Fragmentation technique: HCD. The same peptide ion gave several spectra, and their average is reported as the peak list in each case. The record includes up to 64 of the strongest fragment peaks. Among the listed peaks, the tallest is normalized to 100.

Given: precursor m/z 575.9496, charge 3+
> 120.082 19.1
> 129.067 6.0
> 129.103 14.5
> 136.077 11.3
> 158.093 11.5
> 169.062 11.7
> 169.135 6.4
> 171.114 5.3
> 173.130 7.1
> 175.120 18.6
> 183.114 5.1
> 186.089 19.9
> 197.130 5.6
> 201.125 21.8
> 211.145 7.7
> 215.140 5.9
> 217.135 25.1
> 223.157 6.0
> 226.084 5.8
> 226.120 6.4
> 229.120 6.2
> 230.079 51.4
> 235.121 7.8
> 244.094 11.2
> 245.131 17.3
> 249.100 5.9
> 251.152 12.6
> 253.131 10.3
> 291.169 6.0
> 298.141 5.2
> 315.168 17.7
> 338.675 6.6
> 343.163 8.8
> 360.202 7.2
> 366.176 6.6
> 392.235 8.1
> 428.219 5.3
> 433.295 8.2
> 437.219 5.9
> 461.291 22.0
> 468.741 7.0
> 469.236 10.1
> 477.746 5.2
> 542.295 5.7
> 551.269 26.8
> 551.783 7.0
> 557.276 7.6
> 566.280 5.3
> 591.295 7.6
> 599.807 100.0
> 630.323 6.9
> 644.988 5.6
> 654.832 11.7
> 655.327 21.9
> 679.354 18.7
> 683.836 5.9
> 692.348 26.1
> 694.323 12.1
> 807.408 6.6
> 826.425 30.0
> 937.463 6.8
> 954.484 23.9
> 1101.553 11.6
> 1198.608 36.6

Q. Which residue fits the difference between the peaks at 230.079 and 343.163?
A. The residue mass of leucine or isoleucine (L/I) is 113.084, which matches the gap of 113.084.

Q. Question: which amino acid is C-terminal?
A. Aspartate [D].

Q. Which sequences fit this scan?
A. GGDLGQPFQFKNFRD
Certainty: confident, 99%

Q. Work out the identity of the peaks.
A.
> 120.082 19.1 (Imm-F)
> 129.067 6.0 (n/a)
> 129.103 14.5 (n/a)
> 136.077 11.3 (n/a)
> 158.093 11.5 (int GQ-28)
> 169.062 11.7 (n/a)
> 169.135 6.4 (n/a)
> 171.114 5.3 (int LG)
> 173.130 7.1 (n/a)
> 175.120 18.6 (n/a)
> 183.114 5.1 (n/a)
> 186.089 19.9 (int GQ)
> 197.130 5.6 (n/a)
> 201.125 21.8 (int DL-28)
> 211.145 7.7 (n/a)
> 215.140 5.9 (n/a)
> 217.135 25.1 (int PF-28)
> 223.157 6.0 (n/a)
> 226.084 5.8 (n/a)
> 226.120 6.4 (int QP)
> 229.120 6.2 (int DL)
> 230.079 51.4 (b3)
> 235.121 7.8 (n/a)
> 244.094 11.2 (n/a)
> 245.131 17.3 (int PF)
> 249.100 5.9 (n/a)
> 251.152 12.6 (n/a)
> 253.131 10.3 (n/a)
> 291.169 6.0 (n/a)
> 298.141 5.2 (n/a)
> 315.168 17.7 (a4)
> 338.675 6.6 (n/a)
> 343.163 8.8 (b4)
> 360.202 7.2 (n/a)
> 366.176 6.6 (n/a)
> 392.235 8.1 (n/a)
> 428.219 5.3 (n/a)
> 433.295 8.2 (n/a)
> 437.219 5.9 (y3)
> 461.291 22.0 (n/a)
> 468.741 7.0 (y7-18^2+)
> 469.236 10.1 (y7-17^2+)
> 477.746 5.2 (y7^2+)
> 542.295 5.7 (n/a)
> 551.269 26.8 (n/a)
> 551.783 7.0 (n/a)
> 557.276 7.6 (n/a)
> 566.280 5.3 (n/a)
> 591.295 7.6 (y9-17^2+)
> 599.807 100.0 (y9^2+)
> 630.323 6.9 (n/a)
> 644.988 5.6 (n/a)
> 654.832 11.7 (y10-18^2+)
> 655.327 21.9 (y10-17^2+)
> 679.354 18.7 (y5)
> 683.836 5.9 (y11-17^2+)
> 692.348 26.1 (y11^2+)
> 694.323 12.1 (n/a)
> 807.408 6.6 (n/a)
> 826.425 30.0 (y6)
> 937.463 6.8 (y7-17)
> 954.484 23.9 (y7)
> 1101.553 11.6 (y8)
> 1198.608 36.6 (y9)

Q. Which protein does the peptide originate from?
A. Nucleotide-binding protein YajQ (yajQ, P0A8E7), residues 149 to 163.

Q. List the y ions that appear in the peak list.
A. y3, y5, y6, y7, y8, y9 and y11.

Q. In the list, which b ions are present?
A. b3 and b4.